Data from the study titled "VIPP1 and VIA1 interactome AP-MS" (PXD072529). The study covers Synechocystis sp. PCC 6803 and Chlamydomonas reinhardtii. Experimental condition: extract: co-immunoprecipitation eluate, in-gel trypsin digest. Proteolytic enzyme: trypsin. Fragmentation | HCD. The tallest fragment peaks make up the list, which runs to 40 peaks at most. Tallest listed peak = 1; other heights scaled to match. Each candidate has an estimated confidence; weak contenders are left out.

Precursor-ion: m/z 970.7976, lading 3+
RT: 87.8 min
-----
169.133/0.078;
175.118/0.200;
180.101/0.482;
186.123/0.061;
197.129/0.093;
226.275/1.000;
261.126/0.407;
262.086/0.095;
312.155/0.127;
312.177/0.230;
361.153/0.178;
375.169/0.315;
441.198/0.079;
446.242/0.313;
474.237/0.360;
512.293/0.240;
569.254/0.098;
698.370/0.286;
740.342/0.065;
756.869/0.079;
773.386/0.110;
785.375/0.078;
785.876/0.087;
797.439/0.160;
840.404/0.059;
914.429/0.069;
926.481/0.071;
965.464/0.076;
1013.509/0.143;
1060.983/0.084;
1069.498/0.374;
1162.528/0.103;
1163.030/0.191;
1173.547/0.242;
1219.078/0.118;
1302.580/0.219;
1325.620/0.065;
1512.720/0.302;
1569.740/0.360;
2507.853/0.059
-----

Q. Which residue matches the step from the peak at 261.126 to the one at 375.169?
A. Difference 114.043, in line with asparagine (N) (residue mass 114.043).

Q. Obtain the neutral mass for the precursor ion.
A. In daltons, 2909.371, from (m/z − 1.00728) × 3.

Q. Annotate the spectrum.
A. [(261.126, "b2"), (1069.498, "y18++"), (474.237, "b4"), (1569.740, "y13"), (375.169, "b3"), (446.242, "a4"), (1512.720, "y12"), (698.370, "y5"), (1173.547, "y9"), (512.293, "y4"), (312.177, "y2"), (1302.580, "y10"), (175.118, "y1"), (1163.030, "y20++ M+1"), (361.153, "M[+15.9949]NV internal"), (797.439, "y6"), (1013.509, "y8"), (312.155, "PVD internal"), (1219.078, "y21++"), (773.386, "b7"), (1162.528, "y20++"), (569.254, "PVDEQ internal"), (262.086, "M[+15.9949]N internal"), (197.129, "b2-CH4SO"), (785.876, "y13++ M+1"), (1060.983, "y18-NH3++"), (756.869, "y12++"), (441.198, "EPVD internal"), (785.375, "y13++"), (926.481, "y7"), (1325.620, "y23++"), (840.404, "y14-H2O++")]

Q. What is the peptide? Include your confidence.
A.
#1 IM[+15.9949]NVIGEPVDEQGPIEC[+57.0215]SEVWSIHR	very high

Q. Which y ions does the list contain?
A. y1, y2, y4, y5, y6, y7, y8, y9, y10, y12, y13, y18, y20, y21 and y23.

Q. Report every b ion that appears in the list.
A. b2, b3, b4 and b7.

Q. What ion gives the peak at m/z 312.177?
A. At m/z 312.177: y2, corresponding to the last 2 residues (HR), charge 1+.